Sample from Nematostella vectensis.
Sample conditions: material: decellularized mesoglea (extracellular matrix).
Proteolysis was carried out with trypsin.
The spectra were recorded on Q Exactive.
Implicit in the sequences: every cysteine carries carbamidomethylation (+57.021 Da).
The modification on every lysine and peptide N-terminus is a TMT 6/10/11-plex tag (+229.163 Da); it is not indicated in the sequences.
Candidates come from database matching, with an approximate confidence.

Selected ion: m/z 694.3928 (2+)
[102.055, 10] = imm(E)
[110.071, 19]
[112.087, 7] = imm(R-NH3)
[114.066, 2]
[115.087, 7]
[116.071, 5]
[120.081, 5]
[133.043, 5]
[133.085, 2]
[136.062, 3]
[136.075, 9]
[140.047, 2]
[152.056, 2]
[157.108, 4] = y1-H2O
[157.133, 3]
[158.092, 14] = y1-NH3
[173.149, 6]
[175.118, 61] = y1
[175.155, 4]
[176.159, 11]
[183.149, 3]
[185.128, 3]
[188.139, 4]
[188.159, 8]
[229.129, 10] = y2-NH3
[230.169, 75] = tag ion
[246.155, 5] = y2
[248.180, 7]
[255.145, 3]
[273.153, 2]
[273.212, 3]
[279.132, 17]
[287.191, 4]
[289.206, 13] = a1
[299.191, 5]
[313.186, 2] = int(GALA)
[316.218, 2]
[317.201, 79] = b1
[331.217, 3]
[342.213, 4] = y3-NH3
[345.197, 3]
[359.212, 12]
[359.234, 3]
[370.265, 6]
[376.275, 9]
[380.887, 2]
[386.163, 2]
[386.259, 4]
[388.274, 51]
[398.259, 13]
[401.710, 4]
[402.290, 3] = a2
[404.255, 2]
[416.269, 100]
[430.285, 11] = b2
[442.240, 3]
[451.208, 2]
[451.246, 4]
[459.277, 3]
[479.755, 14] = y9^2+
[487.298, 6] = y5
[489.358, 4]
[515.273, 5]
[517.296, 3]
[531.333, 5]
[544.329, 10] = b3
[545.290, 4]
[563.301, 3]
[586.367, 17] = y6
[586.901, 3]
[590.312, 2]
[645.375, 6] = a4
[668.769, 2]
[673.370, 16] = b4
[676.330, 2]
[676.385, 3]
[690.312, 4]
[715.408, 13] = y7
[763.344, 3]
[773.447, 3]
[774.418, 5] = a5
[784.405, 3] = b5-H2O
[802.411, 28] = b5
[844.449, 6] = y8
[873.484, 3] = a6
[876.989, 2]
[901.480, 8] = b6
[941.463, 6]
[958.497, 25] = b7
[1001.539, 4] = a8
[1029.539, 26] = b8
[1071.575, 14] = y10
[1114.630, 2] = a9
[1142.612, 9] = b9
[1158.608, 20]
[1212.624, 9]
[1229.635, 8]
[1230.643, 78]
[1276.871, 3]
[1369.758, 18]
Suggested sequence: SLNEEVGALAR, probability 99%
Intensity explained: 48%; Backbone bonds with an ion: 10 of 10; From protein: phenylalanine 4-monooxygenase (NEMVEDRAFT_v1g237576, A7SX22); Protein's organism: Nematostella vectensis; Neutral mass: 1386.771 Da; Termini: one end was not made by the enzyme